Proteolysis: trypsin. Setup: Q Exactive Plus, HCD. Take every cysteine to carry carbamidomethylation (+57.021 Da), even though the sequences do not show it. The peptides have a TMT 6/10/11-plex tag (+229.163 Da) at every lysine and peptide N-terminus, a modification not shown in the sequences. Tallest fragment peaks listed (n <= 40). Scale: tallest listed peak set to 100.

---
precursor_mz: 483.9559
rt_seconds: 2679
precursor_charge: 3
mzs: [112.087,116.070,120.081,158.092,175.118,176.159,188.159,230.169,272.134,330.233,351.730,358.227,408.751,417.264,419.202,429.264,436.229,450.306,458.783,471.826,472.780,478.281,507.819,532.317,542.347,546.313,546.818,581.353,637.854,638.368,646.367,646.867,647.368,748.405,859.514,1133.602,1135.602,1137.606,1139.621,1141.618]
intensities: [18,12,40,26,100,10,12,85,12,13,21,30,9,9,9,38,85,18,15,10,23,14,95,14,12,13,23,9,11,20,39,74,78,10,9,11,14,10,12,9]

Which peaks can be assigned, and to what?
y1 +R: 175.118
y6: 748.405
b2++ +KD: 351.730
b3++ +N: 408.751
b4++ +Q: 472.780
b5++ +F: 546.313
y1-NH3: 158.092
parent-NH3+++: 478.281
imm(R-NH3): 112.087
imm(F): 120.081
cleaved tag: 230.169

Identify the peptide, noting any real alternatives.
1. KDNQFLAR | 0.99

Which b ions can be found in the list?
b2, b3, b4 and b5.

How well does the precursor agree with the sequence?
A theoretical m/z of 483.9575 puts the error at -3.2 ppm.

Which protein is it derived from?
Nucleolar protein 14 (Nop14, Q8R3N1), residues 812 to 819.